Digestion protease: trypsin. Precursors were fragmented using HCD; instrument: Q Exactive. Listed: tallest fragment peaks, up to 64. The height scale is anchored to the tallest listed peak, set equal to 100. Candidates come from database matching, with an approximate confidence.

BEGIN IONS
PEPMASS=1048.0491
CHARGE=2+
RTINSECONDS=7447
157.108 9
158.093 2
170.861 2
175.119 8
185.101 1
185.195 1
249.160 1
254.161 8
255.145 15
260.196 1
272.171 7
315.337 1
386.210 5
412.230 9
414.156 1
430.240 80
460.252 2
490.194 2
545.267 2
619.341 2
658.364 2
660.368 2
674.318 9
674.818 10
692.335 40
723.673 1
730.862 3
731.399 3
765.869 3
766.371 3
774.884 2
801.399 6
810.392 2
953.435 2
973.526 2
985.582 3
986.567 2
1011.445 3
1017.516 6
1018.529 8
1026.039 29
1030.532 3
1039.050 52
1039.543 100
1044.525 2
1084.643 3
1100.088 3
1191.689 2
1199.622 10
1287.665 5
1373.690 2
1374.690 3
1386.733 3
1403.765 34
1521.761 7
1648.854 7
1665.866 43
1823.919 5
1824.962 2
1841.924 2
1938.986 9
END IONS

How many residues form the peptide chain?
Number of residues: 19.

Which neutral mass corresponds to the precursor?
2094.084 Da, from (m/z − 1.00728) × 2.

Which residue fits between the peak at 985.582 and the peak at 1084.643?
The spacing of 99.061 matches valine (V), whose residue mass is 99.068.

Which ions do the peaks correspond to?
y1 = 175.119 | y2 = 272.171 | y4 = 430.240 | y5 = 545.267 | y6 = 692.335 | y9 = 1011.445 | y17 = 1841.924 | y18 = 1938.986 | b2 = 254.161 | b6 = 658.364 | b9 = 985.582 | b10 = 1084.643 | b13 = 1403.765 | b15 = 1665.866 | b17 = 1823.919 | y1-H2O = 157.108 | y1-NH3 = 158.093 | y2-NH3 = 255.145 | y4-H2O = 412.230 | y6-H2O = 674.318 | b13-NH3 = 1386.733 | b15-NH3 = 1648.854 | parent-H2O^2 = 1039.050 | parent-NH3^2 = 1039.543

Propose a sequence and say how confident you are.
RPFGISTLIVGFDFDGTPR, 99%

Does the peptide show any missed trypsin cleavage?
It has none.

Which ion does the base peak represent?
The identity of the m/z 1039.543 peak is parent-NH3^2: the whole peptide after loss of ammonia.